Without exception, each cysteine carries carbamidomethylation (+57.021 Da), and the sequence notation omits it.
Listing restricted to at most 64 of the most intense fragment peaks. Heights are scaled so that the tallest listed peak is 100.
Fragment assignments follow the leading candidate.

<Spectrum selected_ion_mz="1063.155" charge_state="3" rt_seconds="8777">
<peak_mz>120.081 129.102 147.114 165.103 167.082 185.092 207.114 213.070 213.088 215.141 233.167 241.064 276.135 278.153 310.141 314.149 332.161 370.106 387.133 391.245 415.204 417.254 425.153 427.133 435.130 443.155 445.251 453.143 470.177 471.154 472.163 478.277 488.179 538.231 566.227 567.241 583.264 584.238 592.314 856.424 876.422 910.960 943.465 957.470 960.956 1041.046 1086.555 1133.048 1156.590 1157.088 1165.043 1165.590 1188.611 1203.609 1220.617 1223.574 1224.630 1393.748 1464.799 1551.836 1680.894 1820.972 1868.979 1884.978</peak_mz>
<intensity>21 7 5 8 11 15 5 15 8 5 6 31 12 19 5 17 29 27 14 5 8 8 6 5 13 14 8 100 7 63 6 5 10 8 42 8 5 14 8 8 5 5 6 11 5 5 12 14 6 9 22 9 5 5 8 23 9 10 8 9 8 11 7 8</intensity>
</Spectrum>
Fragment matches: -
Likeliest peptide: not identified
Observed mass: 3186.443 Da

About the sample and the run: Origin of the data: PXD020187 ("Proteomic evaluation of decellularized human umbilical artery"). The sample analysed here came from Homo sapiens. Conditions of this sample: material: umbilical artery; treatment: decellularized (CHAPS then SDS detergent). The proteins underwent trypsin digestion. The peptide ions were fragmented by HCD; the mass spectrometer was LTQ.